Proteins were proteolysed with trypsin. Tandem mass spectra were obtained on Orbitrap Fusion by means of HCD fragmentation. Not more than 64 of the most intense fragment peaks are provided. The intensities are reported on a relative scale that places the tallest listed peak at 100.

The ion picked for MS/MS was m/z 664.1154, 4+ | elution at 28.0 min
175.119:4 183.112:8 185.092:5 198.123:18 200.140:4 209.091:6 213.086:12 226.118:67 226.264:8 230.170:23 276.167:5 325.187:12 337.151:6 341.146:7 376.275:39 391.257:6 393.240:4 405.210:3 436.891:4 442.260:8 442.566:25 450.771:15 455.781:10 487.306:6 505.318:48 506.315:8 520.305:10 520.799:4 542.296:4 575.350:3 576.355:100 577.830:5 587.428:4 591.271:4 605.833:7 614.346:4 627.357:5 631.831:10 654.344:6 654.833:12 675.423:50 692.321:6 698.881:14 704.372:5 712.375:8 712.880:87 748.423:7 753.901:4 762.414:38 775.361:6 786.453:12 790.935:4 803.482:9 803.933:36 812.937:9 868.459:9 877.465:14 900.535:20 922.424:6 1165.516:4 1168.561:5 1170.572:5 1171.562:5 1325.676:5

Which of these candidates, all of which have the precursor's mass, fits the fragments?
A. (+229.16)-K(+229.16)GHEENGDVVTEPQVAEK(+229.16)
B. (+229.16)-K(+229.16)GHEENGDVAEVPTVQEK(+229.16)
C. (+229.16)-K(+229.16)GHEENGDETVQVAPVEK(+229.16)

Candidate A, (+229.16)-K(+229.16)GHEENGDVVTEPQVAEK(+229.16).

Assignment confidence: 0.99
Assigned peaks: 198.123 is int PQ-CO, 226.118 is int PQ, 230.170 is intact tag, 325.187 is int PQV, 376.275 is y1, 391.257 is b3++, 393.240 is y5-H2O++, 442.260 is y6-NH3++, 442.566 is b8+++, 450.771 is y6++, 455.781 is b4++, 487.306 is y2-H2O, 505.318 is y2, 520.305 is b5++, 542.296 is b11+++, 576.355 is y3, 587.428 is b1, 605.833 is b7++, 654.344 is b8-H2O++, 654.833 is b8-NH3++, 675.423 is y4, 704.372 is b9-NH3++, 712.880 is b9++, 753.901 is b10-NH3++, 762.414 is b10++, 786.453 is y5-NH3, 803.482 is y5, 803.933 is b11-H2O++, 812.937 is b11++, 868.459 is b12-H2O++, 877.465 is b12++, 900.535 is y6, 1325.676 is b8